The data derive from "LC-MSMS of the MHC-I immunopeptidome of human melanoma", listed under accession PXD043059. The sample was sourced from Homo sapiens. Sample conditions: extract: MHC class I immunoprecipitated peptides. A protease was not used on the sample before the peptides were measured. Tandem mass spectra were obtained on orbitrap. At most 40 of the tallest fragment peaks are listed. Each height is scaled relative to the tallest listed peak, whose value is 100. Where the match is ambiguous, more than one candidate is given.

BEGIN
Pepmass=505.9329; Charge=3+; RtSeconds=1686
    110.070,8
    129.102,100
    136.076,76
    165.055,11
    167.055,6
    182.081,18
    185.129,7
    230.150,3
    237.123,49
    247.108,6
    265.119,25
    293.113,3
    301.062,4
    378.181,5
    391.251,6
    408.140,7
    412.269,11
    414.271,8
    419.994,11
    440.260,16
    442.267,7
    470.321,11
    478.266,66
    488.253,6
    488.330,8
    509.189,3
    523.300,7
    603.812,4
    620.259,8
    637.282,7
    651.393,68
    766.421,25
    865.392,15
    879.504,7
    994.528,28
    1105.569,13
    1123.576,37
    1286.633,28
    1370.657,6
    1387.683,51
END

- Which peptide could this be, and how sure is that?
  KTYEDIDKRGKY
Chance of being right: 99%

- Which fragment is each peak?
  182.081 y1
523.300 y4
651.393 y5
766.421 y6
879.504 y7
440.260 y7++
994.528 y8
1123.576 y9
1286.633 y10
1387.683 y11
230.150 b2
637.282 b5
865.392 b7
603.812 b10++
1105.569 y9-H2O
1370.657 y11-NH3
620.259 b5-NH3
237.123 internal TY-CO
247.108 internal TY-H2O
265.119 internal TY
293.113 internal YE
408.140 internal YED
470.321 internal KRGK
509.189 internal TYED
136.076 imm Y

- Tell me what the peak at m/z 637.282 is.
  The ion b5 gives the peak at m/z 637.282; it corresponds to the first 5 residues (KTYED), charge 1+.

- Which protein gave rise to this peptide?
  Small ribosomal subunit protein mS22 (MRPS22, P82650), residues 248 to 259.